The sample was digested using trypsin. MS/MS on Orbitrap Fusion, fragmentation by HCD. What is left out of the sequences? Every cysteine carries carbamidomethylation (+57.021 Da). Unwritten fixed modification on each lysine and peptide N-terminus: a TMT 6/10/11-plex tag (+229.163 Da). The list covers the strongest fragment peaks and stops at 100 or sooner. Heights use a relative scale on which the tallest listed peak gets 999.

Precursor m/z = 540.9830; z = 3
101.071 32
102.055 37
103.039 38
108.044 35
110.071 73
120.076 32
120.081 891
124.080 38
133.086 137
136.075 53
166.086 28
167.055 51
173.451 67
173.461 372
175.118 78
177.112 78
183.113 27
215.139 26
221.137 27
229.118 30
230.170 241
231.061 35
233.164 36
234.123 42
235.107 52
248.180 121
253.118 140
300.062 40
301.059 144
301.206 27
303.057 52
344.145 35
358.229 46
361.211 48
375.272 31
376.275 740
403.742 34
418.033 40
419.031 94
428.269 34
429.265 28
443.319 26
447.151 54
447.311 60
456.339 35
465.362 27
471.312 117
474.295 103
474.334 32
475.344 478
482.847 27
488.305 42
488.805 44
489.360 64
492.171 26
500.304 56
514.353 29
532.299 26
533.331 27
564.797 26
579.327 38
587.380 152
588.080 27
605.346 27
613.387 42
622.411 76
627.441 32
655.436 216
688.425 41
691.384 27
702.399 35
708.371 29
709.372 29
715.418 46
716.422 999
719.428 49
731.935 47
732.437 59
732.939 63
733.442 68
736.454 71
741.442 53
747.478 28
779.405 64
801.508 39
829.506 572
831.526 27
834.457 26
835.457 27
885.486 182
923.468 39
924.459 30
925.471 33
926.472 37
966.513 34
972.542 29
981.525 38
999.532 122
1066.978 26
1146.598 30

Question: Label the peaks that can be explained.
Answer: {"376.275": "y1+", "475.344": "y2+", "622.411": "y3+", "736.454": "y4+", "966.513": "y6+", "301.206": "b1+", "358.229": "b2+", "471.312": "b3+", "655.436": "b5+", "885.486": "b7+", "999.532": "b8+", "1146.598": "b9+", "719.428": "y4-NH3+", "834.457": "y5-NH3+", "981.525": "b8-H2O+", "443.319": "a3+", "627.441": "a5+", "344.145": "int LN[Deamidated]D", "492.171": "int N[Deamidated]DNF", "120.081": "imm F", "230.170": "intact tag", "835.457": "y5-NH3+ 13C"}

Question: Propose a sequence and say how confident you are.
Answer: AGIALN[Deamidated]DNFVK
Probability: 0.98
Other contenders: none

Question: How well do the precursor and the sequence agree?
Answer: The error is -1.0 ppm relative to the theoretical m/z of 540.9836.

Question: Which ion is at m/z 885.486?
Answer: The annotation at m/z 885.486 is b7+, which stands for the first 7 residues (AGIALND), charge 1+.

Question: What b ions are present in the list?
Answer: b1, b2, b3, b5, b7, b8 and b9.

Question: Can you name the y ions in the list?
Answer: y1, y2, y3, y4 and y6.